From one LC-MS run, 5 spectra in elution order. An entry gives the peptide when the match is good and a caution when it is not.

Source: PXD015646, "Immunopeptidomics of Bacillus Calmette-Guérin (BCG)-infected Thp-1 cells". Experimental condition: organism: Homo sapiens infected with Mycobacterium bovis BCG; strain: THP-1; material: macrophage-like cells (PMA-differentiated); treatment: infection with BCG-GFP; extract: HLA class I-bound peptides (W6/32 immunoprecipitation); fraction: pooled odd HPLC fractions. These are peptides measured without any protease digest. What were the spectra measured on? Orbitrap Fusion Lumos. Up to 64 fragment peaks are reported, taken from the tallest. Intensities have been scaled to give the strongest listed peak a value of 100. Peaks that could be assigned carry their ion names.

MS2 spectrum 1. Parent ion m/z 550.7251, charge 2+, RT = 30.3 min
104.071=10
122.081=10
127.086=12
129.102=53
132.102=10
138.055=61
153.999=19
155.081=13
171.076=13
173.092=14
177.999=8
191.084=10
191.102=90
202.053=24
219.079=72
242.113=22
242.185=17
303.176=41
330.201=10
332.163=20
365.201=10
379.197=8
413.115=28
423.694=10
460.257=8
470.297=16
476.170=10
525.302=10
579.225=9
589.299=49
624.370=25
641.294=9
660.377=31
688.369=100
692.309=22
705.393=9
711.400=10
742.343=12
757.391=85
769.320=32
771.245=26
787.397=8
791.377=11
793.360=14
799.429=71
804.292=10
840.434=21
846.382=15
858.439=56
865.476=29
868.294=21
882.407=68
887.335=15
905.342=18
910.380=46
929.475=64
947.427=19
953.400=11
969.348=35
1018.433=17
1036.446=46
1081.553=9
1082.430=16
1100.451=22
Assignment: unknown
Neutral mass: 1099.436 Da

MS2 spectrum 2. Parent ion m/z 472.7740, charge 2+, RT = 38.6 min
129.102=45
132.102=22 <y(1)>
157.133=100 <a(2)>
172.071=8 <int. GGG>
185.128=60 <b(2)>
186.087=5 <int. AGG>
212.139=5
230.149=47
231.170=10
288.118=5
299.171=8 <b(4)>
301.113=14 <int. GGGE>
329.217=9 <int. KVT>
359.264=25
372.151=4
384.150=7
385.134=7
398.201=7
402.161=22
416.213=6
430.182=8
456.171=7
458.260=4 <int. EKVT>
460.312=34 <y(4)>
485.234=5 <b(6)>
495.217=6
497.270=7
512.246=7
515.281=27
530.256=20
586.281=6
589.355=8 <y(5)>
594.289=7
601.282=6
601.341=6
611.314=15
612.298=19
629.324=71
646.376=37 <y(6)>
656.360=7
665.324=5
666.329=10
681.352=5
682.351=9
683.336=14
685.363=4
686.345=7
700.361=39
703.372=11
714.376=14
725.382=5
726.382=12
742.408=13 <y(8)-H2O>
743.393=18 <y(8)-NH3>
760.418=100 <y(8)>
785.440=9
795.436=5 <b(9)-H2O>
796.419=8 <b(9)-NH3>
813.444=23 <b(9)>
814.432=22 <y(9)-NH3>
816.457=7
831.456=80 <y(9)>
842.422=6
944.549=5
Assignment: IAGGGEKVTL (probable)
Neutral mass: 943.533 Da

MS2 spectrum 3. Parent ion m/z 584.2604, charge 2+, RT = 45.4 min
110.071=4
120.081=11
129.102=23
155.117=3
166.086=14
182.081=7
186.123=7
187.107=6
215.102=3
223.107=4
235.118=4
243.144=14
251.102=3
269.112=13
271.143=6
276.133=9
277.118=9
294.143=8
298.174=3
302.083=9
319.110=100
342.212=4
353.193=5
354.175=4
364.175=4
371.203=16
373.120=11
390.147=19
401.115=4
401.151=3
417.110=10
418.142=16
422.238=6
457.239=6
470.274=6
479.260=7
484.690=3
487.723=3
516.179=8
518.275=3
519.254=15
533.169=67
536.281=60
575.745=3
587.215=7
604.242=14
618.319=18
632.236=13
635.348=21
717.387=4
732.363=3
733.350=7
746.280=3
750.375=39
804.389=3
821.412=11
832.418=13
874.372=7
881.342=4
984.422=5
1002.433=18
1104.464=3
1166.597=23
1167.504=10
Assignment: unknown
Neutral mass: 1166.506 Da

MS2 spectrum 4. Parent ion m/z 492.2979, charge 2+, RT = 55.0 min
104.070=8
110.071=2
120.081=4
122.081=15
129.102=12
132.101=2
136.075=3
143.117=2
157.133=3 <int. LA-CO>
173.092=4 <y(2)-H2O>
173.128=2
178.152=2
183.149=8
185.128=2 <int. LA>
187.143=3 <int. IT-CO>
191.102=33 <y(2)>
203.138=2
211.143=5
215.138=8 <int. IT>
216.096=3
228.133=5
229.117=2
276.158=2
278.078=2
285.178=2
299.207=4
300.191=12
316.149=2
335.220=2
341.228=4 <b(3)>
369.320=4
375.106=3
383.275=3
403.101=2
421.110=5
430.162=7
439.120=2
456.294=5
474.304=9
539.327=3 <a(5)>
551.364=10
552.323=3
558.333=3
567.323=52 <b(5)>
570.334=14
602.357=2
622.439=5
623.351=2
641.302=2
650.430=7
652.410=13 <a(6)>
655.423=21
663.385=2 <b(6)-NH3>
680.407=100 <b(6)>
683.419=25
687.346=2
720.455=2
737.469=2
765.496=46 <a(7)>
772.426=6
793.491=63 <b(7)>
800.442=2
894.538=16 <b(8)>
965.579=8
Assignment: RLAPEIITA (probable)
Neutral mass: 982.581 Da

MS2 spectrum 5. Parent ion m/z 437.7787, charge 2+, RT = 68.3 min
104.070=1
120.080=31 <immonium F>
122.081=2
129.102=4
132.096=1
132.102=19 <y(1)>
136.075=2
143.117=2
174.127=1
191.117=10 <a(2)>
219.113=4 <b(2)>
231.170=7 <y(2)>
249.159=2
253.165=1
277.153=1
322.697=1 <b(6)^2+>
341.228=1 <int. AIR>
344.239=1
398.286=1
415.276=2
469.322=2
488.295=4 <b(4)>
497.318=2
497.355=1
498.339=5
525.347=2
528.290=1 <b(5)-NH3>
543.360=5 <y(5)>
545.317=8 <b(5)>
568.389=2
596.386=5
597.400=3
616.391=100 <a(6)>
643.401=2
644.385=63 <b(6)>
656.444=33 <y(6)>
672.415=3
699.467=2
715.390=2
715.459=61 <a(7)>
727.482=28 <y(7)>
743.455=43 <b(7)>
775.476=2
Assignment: FAIRGVVL (secure)
Neutral mass: 873.543 Da